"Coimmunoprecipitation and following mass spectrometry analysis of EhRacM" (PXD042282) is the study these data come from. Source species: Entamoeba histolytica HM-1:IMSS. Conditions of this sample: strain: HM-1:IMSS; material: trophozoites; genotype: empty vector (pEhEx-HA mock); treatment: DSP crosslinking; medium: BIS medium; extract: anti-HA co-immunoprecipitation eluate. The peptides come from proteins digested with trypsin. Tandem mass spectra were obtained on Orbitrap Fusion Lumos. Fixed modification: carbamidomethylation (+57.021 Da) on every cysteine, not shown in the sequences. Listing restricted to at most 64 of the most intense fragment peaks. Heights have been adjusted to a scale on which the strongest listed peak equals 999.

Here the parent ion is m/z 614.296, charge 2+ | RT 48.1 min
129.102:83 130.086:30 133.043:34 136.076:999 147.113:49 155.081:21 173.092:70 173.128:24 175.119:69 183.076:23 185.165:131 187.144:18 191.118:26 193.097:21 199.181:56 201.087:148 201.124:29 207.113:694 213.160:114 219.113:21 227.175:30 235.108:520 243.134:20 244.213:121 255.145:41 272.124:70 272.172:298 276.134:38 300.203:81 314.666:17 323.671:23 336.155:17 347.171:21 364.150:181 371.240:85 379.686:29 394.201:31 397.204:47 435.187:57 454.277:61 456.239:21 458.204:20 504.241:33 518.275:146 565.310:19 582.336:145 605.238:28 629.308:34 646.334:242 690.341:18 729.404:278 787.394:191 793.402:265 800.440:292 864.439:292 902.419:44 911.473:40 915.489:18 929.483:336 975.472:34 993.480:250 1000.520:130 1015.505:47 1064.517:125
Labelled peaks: Y immonium 136.076, int(AE-CO) 173.092, y1 175.119, int(AE-H2O) 183.076, int(AF-CO) 191.118, int(AE) 201.087, a2 207.113, int(AF) 219.113, b2 235.108, y2-NH3 255.145, int(AEA) 272.124, y2 272.172, int(FQ) 276.134, y5^2 323.671, a3 336.155, int(AFQ) 347.171, b3 364.150, y3 371.240, y6^2 397.204, b4 435.187, y4-CH4SO 454.277, y4 518.275, y5-CH4SO 582.336, y5-NH3 629.308, y5 646.334, y6-CH4SO 729.404, y6 793.402, y7-CH4SO 800.440, y7 864.439, y8-CH4SO 929.483, y8-H2O 975.472, y8 993.480, y9-CH4SO 1000.520, y9 1064.517
Candidates, best first:
1. YAEAFQM[+15.9949]VPR (prob. 99%)
Modifications: oxidation on M7
Chemical formula: C55H82N14O16S
Intensity explained: 81%
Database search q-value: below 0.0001
Likely interfering peptide: VLLDPSVGGNEK (2+, m/z 614.33): y1 147.113, b2 213.160, y5 504.241, y7 690.341, y8 787.394, y9 902.419, y10 1015.505